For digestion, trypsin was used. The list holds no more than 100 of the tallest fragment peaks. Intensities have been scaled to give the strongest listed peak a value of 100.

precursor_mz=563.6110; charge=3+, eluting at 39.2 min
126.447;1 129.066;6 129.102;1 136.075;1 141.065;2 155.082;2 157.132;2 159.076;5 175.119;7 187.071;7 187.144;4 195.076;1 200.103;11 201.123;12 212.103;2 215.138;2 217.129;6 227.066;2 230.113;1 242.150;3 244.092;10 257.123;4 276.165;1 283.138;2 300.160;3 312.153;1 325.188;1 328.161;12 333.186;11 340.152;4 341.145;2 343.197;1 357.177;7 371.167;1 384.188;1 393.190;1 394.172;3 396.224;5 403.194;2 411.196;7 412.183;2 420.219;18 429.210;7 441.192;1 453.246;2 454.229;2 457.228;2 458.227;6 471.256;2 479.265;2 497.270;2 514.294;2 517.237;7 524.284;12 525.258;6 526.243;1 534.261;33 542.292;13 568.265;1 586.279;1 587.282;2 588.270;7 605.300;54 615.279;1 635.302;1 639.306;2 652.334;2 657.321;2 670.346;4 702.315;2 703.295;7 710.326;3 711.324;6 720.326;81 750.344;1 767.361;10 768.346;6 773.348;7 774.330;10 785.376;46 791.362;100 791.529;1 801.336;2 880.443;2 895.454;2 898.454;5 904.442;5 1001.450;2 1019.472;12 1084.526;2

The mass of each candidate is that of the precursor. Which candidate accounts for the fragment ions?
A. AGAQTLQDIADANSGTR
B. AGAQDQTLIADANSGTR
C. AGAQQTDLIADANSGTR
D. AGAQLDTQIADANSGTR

AGAQTLQDIADANSGTR (A).

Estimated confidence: 99%
Fragment assignments: b(2) at 129.066; internal-GT-18 at 141.065; internal-GT at 159.076; y(1) at 175.119; internal-AD at 187.071; internal-TL-28 at 187.144; b(3) at 200.103; internal-QT-18 at 212.103; internal-TL at 215.138; internal-QT at 230.113; internal-LQ at 242.150; internal-QD at 244.092; internal-GAQ at 257.123; y(2) at 276.165; internal-QTL-18 at 325.188; b(4) at 328.161; y(3) at 333.186; internal-QTL at 343.197; internal-LQD at 357.177; y(4)-17 at 403.194; b(5)-18 at 411.196; b(5)-17 at 412.183; y(4) at 420.219; b(5) at 429.210; internal-TLQD at 458.227; internal-QTLQ at 471.256; a(6) at 514.294; y(5)-17 at 517.237; b(6)-18 at 524.284; y(5) at 534.261; b(6) at 542.292; y(6)-18 at 587.282; y(6)-17 at 588.270; y(6) at 605.300; b(7)-18 at 652.334; b(7) at 670.346; y(7)-18 at 702.315; y(7)-17 at 703.295; y(7) at 720.326; b(8)-18 at 767.361; b(8)-17 at 768.346; y(8)-18 at 773.348; y(8)-17 at 774.330; b(8) at 785.376; y(8) at 791.362; b(9)-18 at 880.443; b(9) at 898.454; y(9) at 904.442; y(10) at 1019.472; b(11) at 1084.526